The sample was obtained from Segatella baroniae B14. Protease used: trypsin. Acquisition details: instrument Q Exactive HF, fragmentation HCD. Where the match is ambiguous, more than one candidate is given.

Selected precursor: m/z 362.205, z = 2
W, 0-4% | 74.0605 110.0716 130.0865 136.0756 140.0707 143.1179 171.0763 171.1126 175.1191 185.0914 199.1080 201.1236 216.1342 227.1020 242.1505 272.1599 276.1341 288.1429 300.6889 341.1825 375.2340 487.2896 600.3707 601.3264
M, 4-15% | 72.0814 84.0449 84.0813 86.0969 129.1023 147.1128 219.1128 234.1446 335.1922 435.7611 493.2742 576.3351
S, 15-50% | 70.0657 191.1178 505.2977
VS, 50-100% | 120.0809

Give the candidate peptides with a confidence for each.
1. FAGLTSK, probability 99%

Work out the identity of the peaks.
74.0605	immonium T
84.0813	immonium K-17
86.0969	immonium L/I
120.0809	immonium F
129.1023	y(1)-18
130.0865	y(1)-17
143.1179	internal GL-28
147.1128	y(1)
171.1126	internal GL
191.1178	a(2)
216.1342	y(2)-18
219.1128	b(2)
234.1446	y(2)
242.1505	internal AGL
272.1599	internal GLT
276.1341	b(3)
335.1922	y(3)
487.2896	y(5)-18
505.2977	y(5)
576.3351	y(6)

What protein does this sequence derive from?
Putative lipoprotein (PBR_0668, D8DZR1), residues 252 to 258.

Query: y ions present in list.
y1, y2, y3, y5 and y6.

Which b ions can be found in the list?
b2 and b3.

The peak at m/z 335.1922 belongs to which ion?
m/z 335.1922 is identified as y(3), representing the last 3 residues (TSK), charge 1+.